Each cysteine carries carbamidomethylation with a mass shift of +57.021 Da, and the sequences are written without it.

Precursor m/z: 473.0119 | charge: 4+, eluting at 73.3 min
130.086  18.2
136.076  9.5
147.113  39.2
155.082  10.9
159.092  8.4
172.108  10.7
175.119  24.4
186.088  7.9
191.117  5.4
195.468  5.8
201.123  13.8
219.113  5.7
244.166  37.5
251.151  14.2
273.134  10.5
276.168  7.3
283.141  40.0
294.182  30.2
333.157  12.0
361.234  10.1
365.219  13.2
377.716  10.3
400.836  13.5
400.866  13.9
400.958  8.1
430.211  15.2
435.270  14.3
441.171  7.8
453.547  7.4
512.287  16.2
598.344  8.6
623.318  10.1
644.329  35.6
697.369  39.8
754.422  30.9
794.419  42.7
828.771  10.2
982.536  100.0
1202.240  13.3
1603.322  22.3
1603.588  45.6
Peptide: KLHLFDIDIPGQFAFK
ID confidence: 0.99
Calculated mass: 1888.0247 Da
Mass error: -3.3 ppm
Intensity explained: 60%
Cleavages seen: 8 of 15
Source protein: omega-amidase (A0A5K4F420)
Position in protein: 113-128
Observed mass: 1888.018 Da
Order taken from the database: K1-D6, I7-D8, G11-Q12
Explained peaks: 130.086 = y1-NH3, 147.113 = y1, 155.082 = internal PG, 186.088 = internal GQ, 191.117 = internal FA-CO, 219.113 = internal FA, 251.151 = internal LH, 276.168 = y2-H2O, 283.141 = internal PGQ, 294.182 = y2, 333.157 = internal GQF, 361.234 = b3-H2O, 365.219 = y3, 377.716 = b6 2+, 430.211 = internal PGQF, 512.287 = y4, 623.318 = y5-NH3, 697.369 = y6, 754.422 = b6, 794.419 = y7, 982.536 = b8

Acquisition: Sample organism: Schistosoma mansoni. Sample details: material: esophageal fragment; time: adult, 45 days after mouse infection. For digestion, trypsin was used.